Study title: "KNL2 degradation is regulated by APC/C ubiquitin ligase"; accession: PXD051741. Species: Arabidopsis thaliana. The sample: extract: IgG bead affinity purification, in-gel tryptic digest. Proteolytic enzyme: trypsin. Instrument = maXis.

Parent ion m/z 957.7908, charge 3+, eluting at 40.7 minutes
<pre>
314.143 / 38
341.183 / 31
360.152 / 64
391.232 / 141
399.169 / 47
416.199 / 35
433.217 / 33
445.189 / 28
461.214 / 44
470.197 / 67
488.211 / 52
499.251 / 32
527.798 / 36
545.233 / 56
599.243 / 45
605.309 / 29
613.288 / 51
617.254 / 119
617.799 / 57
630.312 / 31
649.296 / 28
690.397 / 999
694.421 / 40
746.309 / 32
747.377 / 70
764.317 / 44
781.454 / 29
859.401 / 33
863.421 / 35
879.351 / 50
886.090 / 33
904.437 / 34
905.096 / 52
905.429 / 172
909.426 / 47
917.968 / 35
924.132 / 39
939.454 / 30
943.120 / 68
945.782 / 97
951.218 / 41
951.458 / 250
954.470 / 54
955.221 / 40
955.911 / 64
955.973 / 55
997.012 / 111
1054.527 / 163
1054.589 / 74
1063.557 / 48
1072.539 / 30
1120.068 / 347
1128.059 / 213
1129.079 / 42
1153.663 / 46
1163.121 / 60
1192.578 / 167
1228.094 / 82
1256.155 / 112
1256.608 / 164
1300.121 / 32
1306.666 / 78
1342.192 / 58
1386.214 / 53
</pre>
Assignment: TGGGSGAEFDGTDLIGNIHTEHLMNTVK
Estimated confidence: 90%
Formula: C121H191N35O44S; Theoretical neutral mass: 2870.3505 Da; Error: +0.0 ppm; Backbone bonds with an ion: 13 of 27; Precursor neutral mass: 2870.351 Da
Annotated peaks: 1072.54 = y(9); 605.31 = y(10)^2 +H; 747.38 = y(13)^2 +GNI; 917.97 = y(16)^2 +DLI; 997.01 = y(18)^2 +GT; 1054.53 = y(19)^2 +D; 1128.06 = y(20)^2 +F; 1192.58 = y(21)^2 +E; 1228.09 = y(22)^2 +A; 1256.61 = y(23)^2 +G; 1300.12 = y(24)^2 +S; 886.09 = y(25)^3 +G; 905.10 = y(26)^3 +G; 360.15 = b(5); 488.21 = b(7) +GA; 617.25 = b(8) +E; 764.32 = b(9) +F; 879.35 = b(10) +D; 954.47 = y(8)-NH3; 399.17 = b(6)-H2O; 470.20 = b(7)-H2O; 599.24 = b(8)-H2O; 746.31 = b(9)-H2O